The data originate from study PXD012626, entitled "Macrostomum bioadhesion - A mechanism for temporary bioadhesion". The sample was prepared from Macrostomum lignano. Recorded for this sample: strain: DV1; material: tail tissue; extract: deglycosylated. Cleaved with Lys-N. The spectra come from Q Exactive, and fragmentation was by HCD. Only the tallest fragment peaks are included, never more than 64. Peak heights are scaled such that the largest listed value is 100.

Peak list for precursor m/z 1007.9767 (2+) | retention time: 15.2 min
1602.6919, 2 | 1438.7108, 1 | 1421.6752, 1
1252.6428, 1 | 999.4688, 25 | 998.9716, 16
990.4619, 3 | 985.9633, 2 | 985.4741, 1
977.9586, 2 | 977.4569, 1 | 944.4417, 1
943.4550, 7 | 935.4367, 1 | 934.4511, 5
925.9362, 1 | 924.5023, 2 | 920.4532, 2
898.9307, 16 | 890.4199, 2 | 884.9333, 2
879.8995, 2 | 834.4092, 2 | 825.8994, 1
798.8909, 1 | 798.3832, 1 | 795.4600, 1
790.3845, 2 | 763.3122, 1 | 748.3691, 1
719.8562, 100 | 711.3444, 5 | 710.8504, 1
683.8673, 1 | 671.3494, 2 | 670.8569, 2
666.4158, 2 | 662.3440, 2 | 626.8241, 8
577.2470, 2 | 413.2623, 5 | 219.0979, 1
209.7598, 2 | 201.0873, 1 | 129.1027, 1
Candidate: KQRPREEQAEADGTAEAE, probability 99%
Calculated mass: 2013.9352 Da; Precursor mass error: +1.8 ppm; Share of listed intensity explained: 87%; Bond coverage: 13 of 17; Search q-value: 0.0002; Stretches of unproven order: K1-Q2, P4-R5, Q8-E10
Explained peaks: y2 219.0979; y6 577.2470; y8 763.3122; y15 1602.6919; y16++ 879.8995; b3 413.2623; b5 666.4158; b6 795.4600; b7 924.5023; b10 1252.6428; b10++ 626.8241; b11++ 662.3440; b12 1438.7108; b12++ 719.8562; b13++ 748.3691; b14++ 798.8909; b15++ 834.4092; b16++ 898.9307; b17++ 934.4511; y2-H2O 201.0873; b12-NH3 1421.6752; b12-H2O++ 710.8504; b12-NH3++ 711.3444; b14-NH3++ 790.3845; b15-NH3++ 825.8994; b16-NH3++ 890.4199; b17-NH3++ 925.9362; p-H2O++ 998.9716; p-NH3++ 999.4688